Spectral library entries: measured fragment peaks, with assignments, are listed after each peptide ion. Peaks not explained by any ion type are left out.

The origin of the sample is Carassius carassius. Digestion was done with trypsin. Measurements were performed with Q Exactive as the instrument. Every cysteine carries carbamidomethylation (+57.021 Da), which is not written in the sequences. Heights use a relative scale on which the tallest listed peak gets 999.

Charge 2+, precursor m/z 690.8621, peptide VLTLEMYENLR
> 175.119 (62) "y1"
> 185.165 (264) "a2"
> 187.144 (148) "internal-LT-28"
> 197.129 (39) "internal-LT-18"
> 213.160 (187) "b2"
> 215.139 (118) "internal-LT"
> 296.198 (150) "b3-18"
> 314.207 (120) "b3"
> 344.182 (131) "internal-TLE"
> 402.247 (81) "y3"
> 531.285 (175) "y4"
> 694.353 (420) "y5"
> 825.390 (729) "y6"
> 954.434 (999) "y7"
> 1067.516 (330) "y8"
> 1168.564 (846) "y9"
Certainty: 0.99

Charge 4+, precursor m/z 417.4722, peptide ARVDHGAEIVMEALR
> 158.092 (14) "y1-17"
> 175.119 (60) "y1"
> 261.089 (13) "internal-ME"
> 271.176 (13) "y2-17"
> 288.202 (22) "y2"
> 359.240 (119) "y3"
> 409.701 (17) "b8-18^2"
> 442.243 (32) "b4"
> 470.269 (33) "y4-18"
> 488.283 (202) "y4"
> 551.305 (34) "a5"
> 579.300 (78) "b5"
> 608.325 (22) "a6"
> 619.323 (211) "y5"
> 636.315 (154) "b6"
> 679.360 (35) "a7"
> 707.362 (217) "b7"
> 808.406 (115) "a8"
> 836.399 (999) "b8"
> 921.485 (184) "a9"
> 931.475 (12) "b9-18"
> 949.488 (321) "b9"
> 1048.553 (41) "b10"
Certainty: 0.99